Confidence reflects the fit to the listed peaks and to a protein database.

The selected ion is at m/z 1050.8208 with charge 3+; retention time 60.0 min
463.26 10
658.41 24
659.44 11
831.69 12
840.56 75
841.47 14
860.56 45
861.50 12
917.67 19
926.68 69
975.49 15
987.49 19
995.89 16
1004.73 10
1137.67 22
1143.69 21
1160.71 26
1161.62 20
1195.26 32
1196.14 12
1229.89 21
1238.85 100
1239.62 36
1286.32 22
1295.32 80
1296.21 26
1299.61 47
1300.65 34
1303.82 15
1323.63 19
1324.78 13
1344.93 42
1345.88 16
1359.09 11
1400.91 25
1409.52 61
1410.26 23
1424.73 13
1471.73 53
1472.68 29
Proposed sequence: FWEVISDEHGVD[Carbamidomethyl]PTGTYQGDSDLQLER (70%) or FWEVISDEH[Carbamidomethyl]GVDPTGTYQGDSDLQLER (10%) or FWEVISDE[Carbamidomethyl]HGVDPTGTYQGDSDLQLER (5%) or none of these (15%)
Same sequence; the site is what is uncertain.
Source protein: Tubulin beta chain (Q9AQV5)
Observed mass: 3149.441 Da
Peak assignments, taking the likeliest candidate:
463.26 10 b3
658.41 24 y5
659.44 11 y5+i
831.69 12 y15-H2O²⁺
840.56 75 y15²⁺
841.47 14 unassigned
860.56 45 y7
861.50 12 y7+i
917.67 19 y16-H2O²⁺
926.68 69 y16²⁺
975.49 15 y8
987.49 19 unassigned
995.89 16 unassigned
1004.73 10 y18²⁺
1137.67 22 unassigned
1143.69 21 b9
1160.71 26 y10
1161.62 20 y10+i
1195.26 32 y21²⁺
1196.14 12 unassigned
1229.89 21 unassigned
1238.85 100 y22²⁺
1239.62 36 unassigned
1286.32 22 y23-H2O²⁺
1295.32 80 y23²⁺
1296.21 26 unassigned
1299.61 47 b11
1300.65 34 b11+i
1303.82 15 b23²⁺
1323.63 19 y11
1324.78 13 y11+i
1344.93 42 y24²⁺
1345.88 16 unassigned
1359.09 11 unassigned
1400.91 25 unassigned
1409.52 61 y25²⁺
1410.26 23 unassigned
1424.73 13 y12
1471.73 53 b12
1472.68 29 b12+i

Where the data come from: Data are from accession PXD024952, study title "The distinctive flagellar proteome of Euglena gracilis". Sample source (organism): Euglena gracilis. The digesting enzyme was trypsin. Setup: LTQ Orbitrap Velos, CID. MS2 resolution: low (0.5 m/z tolerance).